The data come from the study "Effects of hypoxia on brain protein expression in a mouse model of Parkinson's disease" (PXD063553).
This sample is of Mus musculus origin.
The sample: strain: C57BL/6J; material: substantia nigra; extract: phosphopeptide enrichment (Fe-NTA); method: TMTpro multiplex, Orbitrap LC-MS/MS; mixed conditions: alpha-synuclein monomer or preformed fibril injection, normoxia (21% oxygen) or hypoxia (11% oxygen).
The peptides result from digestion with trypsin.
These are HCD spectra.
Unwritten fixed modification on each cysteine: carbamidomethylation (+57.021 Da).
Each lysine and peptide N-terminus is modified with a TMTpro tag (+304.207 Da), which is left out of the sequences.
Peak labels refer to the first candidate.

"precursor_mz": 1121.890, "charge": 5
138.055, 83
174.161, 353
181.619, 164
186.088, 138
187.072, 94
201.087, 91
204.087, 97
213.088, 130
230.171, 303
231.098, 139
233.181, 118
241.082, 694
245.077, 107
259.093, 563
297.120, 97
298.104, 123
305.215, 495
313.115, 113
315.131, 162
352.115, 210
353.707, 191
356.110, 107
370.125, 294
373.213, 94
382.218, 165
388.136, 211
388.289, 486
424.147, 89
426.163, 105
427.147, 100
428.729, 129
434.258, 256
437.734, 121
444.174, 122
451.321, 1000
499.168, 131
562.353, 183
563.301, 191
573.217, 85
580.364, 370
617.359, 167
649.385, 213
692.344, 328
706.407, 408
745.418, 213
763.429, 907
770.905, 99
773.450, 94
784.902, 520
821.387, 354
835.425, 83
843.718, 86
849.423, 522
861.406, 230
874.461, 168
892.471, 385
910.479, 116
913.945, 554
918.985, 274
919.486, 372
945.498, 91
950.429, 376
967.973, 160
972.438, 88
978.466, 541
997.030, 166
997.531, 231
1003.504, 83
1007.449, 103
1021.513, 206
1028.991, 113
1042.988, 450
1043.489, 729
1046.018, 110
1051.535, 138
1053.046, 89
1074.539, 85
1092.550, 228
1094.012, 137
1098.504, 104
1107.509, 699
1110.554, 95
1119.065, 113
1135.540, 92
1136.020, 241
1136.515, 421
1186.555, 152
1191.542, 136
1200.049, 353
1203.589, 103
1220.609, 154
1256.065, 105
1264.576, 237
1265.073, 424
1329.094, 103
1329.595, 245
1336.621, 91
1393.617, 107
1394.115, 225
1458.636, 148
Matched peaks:
451.321 y1 +K
580.364 y2 +E
861.406 y5 +GGS(+79.97)
434.258 b1 +E
563.301 b2 +E
692.344 b3 +E
821.387 b4 +E
950.429 b5 +E
1007.449 b6 +G
784.902 b8^2+ +EK
849.423 b9^2+ +E
913.945 b10^2+ +E
978.466 b11^2+ +E
1042.988 b12^2+ +E
1107.509 b13^2+ +E
1136.020 b14^2+ +G
1200.049 b15^2+ +Q
1264.576 b16^2+ +E
1329.094 b17^2+ +E
1393.617 b18^2+ +E
562.353 y2-H2O
649.385 y3-H3PO4
706.407 y4-H3PO4
353.707 y4-H3PO4^2+
763.429 y5-H3PO4
382.218 y5-H3PO4^2+
892.471 y6-H3PO4
972.438 y6-H2O
1021.513 y7-H3PO4
1092.550 y8-H3PO4
1220.609 y9-H3PO4
967.973 y12-H3PO4^2+
1046.018 y14-H3PO4^2+
1098.504 b13-H2O^2+
1191.542 b15-NH3^2+
1256.065 b16-NH3^2+
186.088 int(GQ)
187.072 int(EG)
201.087 int(AE)
231.098 int(EE-CO)
241.082 int(EE-H2O)
245.077 int(ED)
259.093 int(EE)
297.120 int(EGQ-H2O)
315.131 int(EGQ)
370.125 int(EEE-H2O)
388.136 int(EEE)
444.174 int(EEGQ)
305.215 cleaved tag
1043.489 b12^2+ iso1
1136.515 b14^2+ iso1
1265.073 b16^2+ iso1
1329.595 b17^2+ iso1
1394.115 b18^2+ iso1
Possible sequences: {"EEEEEGEKEEEEEGQEEEEEEDEGVKS(+79.97)DQAEEGGS(+79.97)EK": 0.99}
Modified residues: phosphorylation on S27 and phosphorylation on S35; Elemental formula: C197[13C]28H352N46[15N]8O106P2; Theoretical neutral mass: 5604.3991 Da; Matched intensity: 71%; Bond coverage: 20 of 36; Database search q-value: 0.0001; Protein: Neurofilament medium polypeptide (Nefm, P08553); Position in protein: 511-547; Species: Mus musculus; Neutral mass: 5604.414 Da; Residues whose order the peaks leave open: E7-K8, E19-E32, G33-S35